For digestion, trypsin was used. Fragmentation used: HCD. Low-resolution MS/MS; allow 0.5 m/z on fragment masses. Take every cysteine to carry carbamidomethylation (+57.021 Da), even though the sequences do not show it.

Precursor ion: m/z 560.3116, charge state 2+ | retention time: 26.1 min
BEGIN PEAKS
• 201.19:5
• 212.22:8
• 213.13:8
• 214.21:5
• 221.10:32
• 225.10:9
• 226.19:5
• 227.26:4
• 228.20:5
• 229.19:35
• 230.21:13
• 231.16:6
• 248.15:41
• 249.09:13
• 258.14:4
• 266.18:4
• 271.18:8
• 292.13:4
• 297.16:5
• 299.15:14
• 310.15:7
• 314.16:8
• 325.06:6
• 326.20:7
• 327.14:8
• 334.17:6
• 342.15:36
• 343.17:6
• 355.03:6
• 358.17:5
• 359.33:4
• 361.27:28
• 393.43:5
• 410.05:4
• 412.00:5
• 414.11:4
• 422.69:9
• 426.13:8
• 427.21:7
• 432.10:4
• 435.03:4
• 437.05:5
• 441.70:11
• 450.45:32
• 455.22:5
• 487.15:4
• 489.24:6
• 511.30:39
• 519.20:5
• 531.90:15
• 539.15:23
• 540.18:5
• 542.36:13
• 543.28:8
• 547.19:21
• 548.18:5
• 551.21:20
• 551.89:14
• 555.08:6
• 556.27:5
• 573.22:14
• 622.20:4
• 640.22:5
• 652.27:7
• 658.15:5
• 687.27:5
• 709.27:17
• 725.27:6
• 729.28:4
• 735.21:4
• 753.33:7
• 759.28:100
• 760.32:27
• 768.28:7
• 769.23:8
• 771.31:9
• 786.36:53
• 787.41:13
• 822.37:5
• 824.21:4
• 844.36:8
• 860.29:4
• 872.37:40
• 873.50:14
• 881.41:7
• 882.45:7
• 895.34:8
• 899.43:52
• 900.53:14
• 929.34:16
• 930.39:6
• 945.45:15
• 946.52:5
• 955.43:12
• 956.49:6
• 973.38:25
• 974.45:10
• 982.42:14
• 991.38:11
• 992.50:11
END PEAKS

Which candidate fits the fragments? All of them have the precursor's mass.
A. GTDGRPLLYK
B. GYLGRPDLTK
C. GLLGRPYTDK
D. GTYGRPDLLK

B, that is, GYLGRPDLTK. Matched b and y fragment ions: 4 for A, 17 for B, 4 for C and 4 for D.

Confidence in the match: 99%
What each peak is:
  221.10 b_2
  248.15 y_2
  334.17 b_3
  361.27 y_3
  450.45 y_8++
  519.20 a_5
  531.90 y_9++
  547.19 b_5
  548.18 b_5 isotope
  551.21 prec-H2O++
  573.22 y_5
  729.28 y_6
  759.28 b_7
  760.32 b_7 isotope
  786.36 y_7
  787.41 y_7 isotope
  844.36 a_8
  872.37 b_8
  873.50 b_8 isotope
  881.41 y_8-H2O
  899.43 y_8
  900.53 y_8 isotope
  945.45 a_9
  955.43 b_9-H2O
  973.38 b_9
  974.45 b_9 isotope